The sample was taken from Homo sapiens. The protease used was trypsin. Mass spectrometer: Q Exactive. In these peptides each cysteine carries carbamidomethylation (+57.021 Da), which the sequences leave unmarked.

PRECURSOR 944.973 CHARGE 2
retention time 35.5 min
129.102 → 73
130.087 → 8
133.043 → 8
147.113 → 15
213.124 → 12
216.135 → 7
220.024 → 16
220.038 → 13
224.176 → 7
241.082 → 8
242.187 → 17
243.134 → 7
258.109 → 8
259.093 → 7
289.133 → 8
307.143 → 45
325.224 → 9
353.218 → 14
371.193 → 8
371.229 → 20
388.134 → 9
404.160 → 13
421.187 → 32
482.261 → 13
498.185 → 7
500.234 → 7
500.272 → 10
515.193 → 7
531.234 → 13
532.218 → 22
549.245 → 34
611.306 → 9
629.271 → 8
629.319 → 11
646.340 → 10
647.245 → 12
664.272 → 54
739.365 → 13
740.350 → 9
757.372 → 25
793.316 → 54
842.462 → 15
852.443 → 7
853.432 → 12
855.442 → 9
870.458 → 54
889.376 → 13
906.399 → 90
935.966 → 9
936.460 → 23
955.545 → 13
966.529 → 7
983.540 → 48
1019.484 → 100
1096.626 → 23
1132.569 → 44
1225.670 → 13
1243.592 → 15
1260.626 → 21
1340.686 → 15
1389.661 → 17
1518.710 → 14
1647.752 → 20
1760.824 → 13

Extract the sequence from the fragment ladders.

With a charge of 2+, the precursor at m/z 944.973 amounts to 1887.931 Da as a neutral molecule.

y series, read from the C-terminus, starting from water plus a proton (19.018):
y1 147.113: +128.095 = K
y2 307.143: +160.030 = C(+57.02)
y3 421.187: +114.044 = N
y4 549.245: +128.058 = Q
y5 664.272: +115.027 = D
y6 793.316: +129.044 = E
y7 906.399: +113.083 = L/I
y8 1019.484: +113.085 = L/I
y9 1132.569: +113.085 = L/I
y10 1260.626: +128.057 = Q
y11 1389.661: +129.035 = E
y12 1518.710: +129.049 = E
y13 1647.752: +129.042 = E
y14 1760.824: +113.072 = L/I
Last y -> MH+ (whole peptide): 128.11 = K

b series (read from the N-terminus; start 1.007, a proton):
b2 242.187: +241.180 = a gap, perhaps K + L/I
b3 371.229: +129.042 = E
b4 500.272: +129.043 = E
b5 629.319: +129.047 = E
b6 757.372: +128.053 = Q
b7 870.458: +113.086 = L/I
b8 983.540: +113.082 = L/I
b9 1096.626: +113.086 = L/I
b10 1225.670: +129.044 = E
b11 1340.686: +115.016 = D

Calculated mass 1887.925 Da; matched peptide KLEEEQIILEDQNCK. The steps do not tell L from I, so the letters chosen there are not shown by the ladders.

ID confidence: 99%
Peak annotations: y1 147.11, y2 307.14, y3 421.19, y4 549.25, y5 664.27, y6 793.32, y7 906.40, y8 1019.48, y9 1132.57, y10 1260.63, y11 1389.66, y12 1518.71, y13 1647.75, y14 1760.82, b2 242.19, b3 371.23, b4 500.27, b5 629.32, b6 757.37, b7 870.46, b8 983.54, b9 1096.63, b10 1225.67, b11 1340.69, y1-H2O 129.10, y1-NH3 130.09, y2-H2O 289.13, y3-NH3 404.16, y4-H2O 531.23, y4-NH3 532.22, y5-NH3 647.25, y7-NH3 889.38, y10-NH3 1243.59, b2-H2O 224.18, b3-H2O 353.22, b4-H2O 482.26, b5-H2O 611.31, b6-H2O 739.37, b6-NH3 740.35, b7-H2O 852.44, b7-NH3 853.43, a7 842.46, a8 955.55, precursor-H2O(2+) 935.97, precursor-NH3(2+) 936.46, internal EE-H2O 241.08, internal LE 243.13, internal EQ 258.11, internal EE 259.09, internal EQI 371.19, internal EEE 388.13, internal EEQI 500.23, immonium C(cam) 133.04